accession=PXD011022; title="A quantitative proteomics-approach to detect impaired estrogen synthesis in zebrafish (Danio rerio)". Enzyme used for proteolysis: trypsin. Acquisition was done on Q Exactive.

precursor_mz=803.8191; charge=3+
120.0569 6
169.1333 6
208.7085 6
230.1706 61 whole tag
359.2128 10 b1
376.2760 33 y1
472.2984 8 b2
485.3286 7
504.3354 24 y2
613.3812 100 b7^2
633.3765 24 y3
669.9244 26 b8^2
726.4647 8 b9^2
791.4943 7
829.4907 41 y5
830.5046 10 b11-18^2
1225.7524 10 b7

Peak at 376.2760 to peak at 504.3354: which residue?
gap=128.0594; residue=glutamine (Q); residue mass=128.0586

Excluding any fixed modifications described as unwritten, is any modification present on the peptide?
Yes, the following: a TMT 6/10/11-plex tag on the N-terminus, a TMT 6/10/11-plex tag on K3 and a TMT 6/10/11-plex tag on K15.

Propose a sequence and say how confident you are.
[+229.1629]-EIK[+229.1629]PALDLLEPVEQK[+229.1629], probability 0.99

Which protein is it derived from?
Rab GDP dissociation inhibitor (gdi2, Q7ZVL9), residues 365 to 379.

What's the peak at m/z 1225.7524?
It is b7 at m/z 1225.7524: the first 7 residues (EIKPALD), charge 1+.

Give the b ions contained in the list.
b1, b2, b7, b8 and b9.

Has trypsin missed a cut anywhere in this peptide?
The peptide contains none.